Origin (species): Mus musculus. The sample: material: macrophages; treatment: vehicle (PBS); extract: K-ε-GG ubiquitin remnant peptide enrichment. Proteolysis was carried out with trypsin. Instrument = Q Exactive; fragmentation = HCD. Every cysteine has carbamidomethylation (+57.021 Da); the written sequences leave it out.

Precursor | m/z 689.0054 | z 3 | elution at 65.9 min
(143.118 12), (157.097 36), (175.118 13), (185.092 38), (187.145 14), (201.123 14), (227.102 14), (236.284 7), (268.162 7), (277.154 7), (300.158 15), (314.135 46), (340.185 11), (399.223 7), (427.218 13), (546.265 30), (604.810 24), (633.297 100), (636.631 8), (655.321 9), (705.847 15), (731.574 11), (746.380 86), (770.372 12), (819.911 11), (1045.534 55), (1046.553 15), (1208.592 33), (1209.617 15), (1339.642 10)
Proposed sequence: SPELVEAMYGK[+114.0429]LSNQER 0.99
Chemical formula: C87H141N25O31S
Calculated mass: 2063.9946 Da
Precursor mass error: -0.1 ppm
Intensity explained: 86%
Backbone bonds with an ion: 12 of 16
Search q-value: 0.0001
Protein: Ataxin-10 (Atxn10, P28658)
Protein positions: 227-243
Protein's organism: Mus musculus
Measured neutral mass: 2063.994 Da
Residues the ladder does not order: S1-P2, G10-K11, N14-E16
Peaks accounted for: y(1) = 175.118, y(4) = 546.265, y(5) = 633.297, y(6) = 746.380, y(8) = 1045.534, y(9) = 1208.592, y(9)(2+) = 604.810, y(10) = 1339.642, y(11)(2+) = 705.847, y(12)(2+) = 770.372, y(13)(2+) = 819.911, b(2) = 185.092, b(3) = 314.135, b(4) = 427.218, b(6) = 655.321, a(2) = 157.097, a(4) = 399.223, internal-LS = 201.123, internal-PE = 227.102, internal-VEA = 300.158, internal-PEL = 340.185